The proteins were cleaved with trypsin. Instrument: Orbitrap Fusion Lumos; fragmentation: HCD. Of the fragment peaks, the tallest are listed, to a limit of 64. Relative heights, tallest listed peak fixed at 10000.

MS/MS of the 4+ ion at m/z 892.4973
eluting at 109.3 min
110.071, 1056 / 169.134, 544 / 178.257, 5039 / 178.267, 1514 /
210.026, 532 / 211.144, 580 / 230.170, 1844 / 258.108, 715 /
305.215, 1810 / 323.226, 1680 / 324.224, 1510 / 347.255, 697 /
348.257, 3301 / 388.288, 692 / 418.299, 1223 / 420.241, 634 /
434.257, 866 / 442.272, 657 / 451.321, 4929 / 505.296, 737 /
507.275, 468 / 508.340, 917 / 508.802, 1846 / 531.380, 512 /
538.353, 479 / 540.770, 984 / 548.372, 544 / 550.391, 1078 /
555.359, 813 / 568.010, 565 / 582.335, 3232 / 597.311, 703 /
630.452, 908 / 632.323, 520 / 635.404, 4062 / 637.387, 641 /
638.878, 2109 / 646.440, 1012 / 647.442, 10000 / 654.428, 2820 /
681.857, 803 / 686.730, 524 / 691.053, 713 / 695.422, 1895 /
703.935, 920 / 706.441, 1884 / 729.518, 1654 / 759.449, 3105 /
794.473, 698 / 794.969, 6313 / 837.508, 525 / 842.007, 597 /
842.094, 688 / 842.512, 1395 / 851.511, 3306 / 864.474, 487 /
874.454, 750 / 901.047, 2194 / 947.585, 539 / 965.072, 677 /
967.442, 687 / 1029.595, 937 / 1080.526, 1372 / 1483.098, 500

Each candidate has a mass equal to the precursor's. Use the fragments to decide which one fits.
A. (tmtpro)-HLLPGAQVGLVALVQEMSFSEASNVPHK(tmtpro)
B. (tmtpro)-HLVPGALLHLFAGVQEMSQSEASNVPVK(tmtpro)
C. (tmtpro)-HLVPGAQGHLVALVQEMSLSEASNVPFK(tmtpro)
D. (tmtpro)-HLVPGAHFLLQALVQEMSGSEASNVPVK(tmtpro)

D ((tmtpro)-HLVPGAHFLLQALVQEMSGSEASNVPVK(tmtpro)). Matched b and y ions: 6 for A, 8 for B, 4 for C and 20 for D.

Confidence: high
Ions assigned: 110.071 (imm H), 258.108 (int(QE)), 305.215 (whole tag), 324.224 (y3(2+)), 442.272 (b1), 451.321 (y1), 508.802 (b7(2+)), 550.391 (y2), 555.359 (b2), 568.010 (b13(3+)), 582.335 (b8(2+)), 638.878 (b9(2+)), 647.442 (y3), 654.428 (b3), 686.730 (b16(3+)), 695.422 (b10(2+)), 759.449 (b11(2+)), 794.969 (b12(2+)), 842.512 (b13-18(2+)), 851.511 (b13(2+)), 901.047 (b14(2+)), 947.585 (y6), 965.072 (b15(2+)), 1029.595 (b16(2+))